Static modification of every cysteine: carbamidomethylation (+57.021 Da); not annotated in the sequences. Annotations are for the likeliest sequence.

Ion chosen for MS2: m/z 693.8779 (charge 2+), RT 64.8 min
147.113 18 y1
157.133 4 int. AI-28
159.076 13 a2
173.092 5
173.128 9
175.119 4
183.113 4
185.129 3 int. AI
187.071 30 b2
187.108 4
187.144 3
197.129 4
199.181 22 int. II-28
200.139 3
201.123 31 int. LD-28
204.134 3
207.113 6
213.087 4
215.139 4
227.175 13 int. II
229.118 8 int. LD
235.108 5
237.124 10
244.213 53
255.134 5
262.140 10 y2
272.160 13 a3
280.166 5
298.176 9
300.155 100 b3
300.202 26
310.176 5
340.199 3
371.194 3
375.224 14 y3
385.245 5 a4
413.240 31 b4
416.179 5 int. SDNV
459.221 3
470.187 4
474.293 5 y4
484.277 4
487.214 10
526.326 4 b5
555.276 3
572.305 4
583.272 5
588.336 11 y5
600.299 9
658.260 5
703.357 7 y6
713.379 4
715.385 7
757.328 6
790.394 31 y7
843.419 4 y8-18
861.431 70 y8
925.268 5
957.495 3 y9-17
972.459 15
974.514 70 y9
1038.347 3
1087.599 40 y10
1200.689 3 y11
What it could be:
#1 DAIIIASDNVLDK	99%
Mods: none | Calculated monoisotopic mass: 1385.7402 Da | Precursor mass error: +0.7 ppm | Explained intensity: 68% | Cleavages seen: 11 of 12 | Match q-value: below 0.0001 | Protein: Dynamin-1-like protein, putative (EHI_013180, C4LX84) | Position in protein: 449-461 | Taxon: Entamoeba histolytica | Observed mass: 1385.741 Da | Order taken from the database: D1-A2

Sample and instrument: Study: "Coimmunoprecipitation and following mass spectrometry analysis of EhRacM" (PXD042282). Species: Entamoeba histolytica HM-1:IMSS. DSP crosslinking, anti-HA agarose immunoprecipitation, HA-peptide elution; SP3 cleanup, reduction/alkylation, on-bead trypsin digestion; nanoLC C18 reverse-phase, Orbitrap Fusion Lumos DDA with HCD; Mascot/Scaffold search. Conditions of this sample: strain: HM-1:IMSS; material: trophozoites; genotype: empty vector (pEhEx-HA mock); treatment: DSP crosslinking; medium: BIS medium; extract: anti-HA co-immunoprecipitation eluate. Digestion of the proteins employed trypsin. MS instrument: Orbitrap Fusion Lumos.